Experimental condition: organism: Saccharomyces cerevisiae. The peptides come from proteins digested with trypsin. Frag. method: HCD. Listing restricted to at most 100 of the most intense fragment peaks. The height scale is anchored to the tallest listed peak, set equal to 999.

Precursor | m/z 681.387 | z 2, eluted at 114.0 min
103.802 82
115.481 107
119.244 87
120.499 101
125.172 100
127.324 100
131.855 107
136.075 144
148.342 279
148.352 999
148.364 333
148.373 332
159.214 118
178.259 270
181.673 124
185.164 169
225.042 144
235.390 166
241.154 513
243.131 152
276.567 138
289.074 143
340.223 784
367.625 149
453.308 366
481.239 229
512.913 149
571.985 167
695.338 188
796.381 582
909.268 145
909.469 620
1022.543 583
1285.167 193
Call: (fo)-VIVILTDVYGNK (0.90)
Mods: formylation on the N-terminus | Formula: C63H104N14O19 | Theoretical neutral mass: 1360.7602 Da | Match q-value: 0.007 | Observed mass: 1360.759 Da | Order not shown by the fragments: V1-I2, D7-V8, Y9-K12
Annotated peaks: imm Y 136.075, b2+ 241.154, b3+ 340.223, b4+ 453.308, y4+ 481.239, y6+ 695.338, y7+ 796.381, y8+ 909.469, y9+ 1022.543